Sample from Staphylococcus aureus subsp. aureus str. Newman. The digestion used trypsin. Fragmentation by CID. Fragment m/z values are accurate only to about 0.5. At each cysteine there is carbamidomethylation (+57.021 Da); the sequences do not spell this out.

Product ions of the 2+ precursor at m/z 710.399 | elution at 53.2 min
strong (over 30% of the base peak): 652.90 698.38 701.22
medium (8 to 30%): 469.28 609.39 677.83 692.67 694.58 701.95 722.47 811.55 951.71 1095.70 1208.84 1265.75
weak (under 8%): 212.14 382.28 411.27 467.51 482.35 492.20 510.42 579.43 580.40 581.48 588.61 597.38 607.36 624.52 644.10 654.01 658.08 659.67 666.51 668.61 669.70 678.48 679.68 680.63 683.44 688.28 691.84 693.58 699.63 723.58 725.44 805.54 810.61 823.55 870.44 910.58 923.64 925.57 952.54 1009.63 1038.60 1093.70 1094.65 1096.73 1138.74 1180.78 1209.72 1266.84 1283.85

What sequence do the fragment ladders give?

In neutral form, the 2+ precursor at m/z 710.399 has a mass of 1418.783 Da.

Series: y; read from: C-terminus; start: water plus a proton (19.018):
y ion 212.14: +193.12 = an unassigned stretch
y ion 382.28: +170.14 = a mass that would fit A + V, or G + L/I
y ion 469.28: +87.00 = S
y ion 597.38: +128.10 = K/Q
y ion 698.38: +101.00 = T
y ion 811.55: +113.17 = L/I
y ion 910.58: +99.03 = V
y ion 1009.63: +99.05 = V
y ion 1138.74: +129.11 = E
Final y -> MH+: 281.05 = an unassigned stretch

b ions: N-terminus first, starting mass one proton (1.007):
b ion 411.27: +410.26 = an unassigned stretch
b ion 510.42: +99.15 = V
b ion 609.39: +98.97 = V
b ion 722.47: +113.08 = L/I
b ion 823.55: +101.08 = T
b ion 951.71: +128.16 = K/Q
b ion 1038.60: +86.89 = S
b ion 1095.70: +57.10 = G
b ion 1208.84: +113.14 = L/I
b ion 1265.75: +56.91 = G
Subtract the last b ion from the whole peptide (MH+, less water): 136.03 = an unassigned stretch

Combined: <281.05>EVVLT(K/Q)SGLG<136.03>. These steps give only the mass of each gap. L stands for leucine or isoleucine, which have the same mass.

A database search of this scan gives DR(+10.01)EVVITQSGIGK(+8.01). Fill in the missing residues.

The gap of 281.05 is DR(+10.01), calculated 281.136.
The gap of 136.03 is K(+8.01), calculated 136.109.
Peptide mass: 1418.785 Da (calculated).

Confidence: almost certain
Identified fragments: 212.14 y2, 382.28 y4, 411.27 b3, 469.28 y5, 482.35 a4, 510.42 b4, 579.43 y6-H2O, 580.40 y6-NH3, 597.38 y6, 609.39 b5, 652.90 y12^2, 698.38 y7, 701.22 precursor-H2O^2, 722.47 b6, 723.58 b6 iso1, 805.54 b7-H2O, 811.55 y8, 823.55 b7, 910.58 y9, 951.71 b8, 952.54 b8 iso1, 1009.63 y10, 1038.60 b9, 1095.70 b10, 1096.73 b10 iso1, 1138.74 y11, 1208.84 b11, 1209.72 b11 iso1, 1265.75 b12, 1266.84 b12 iso1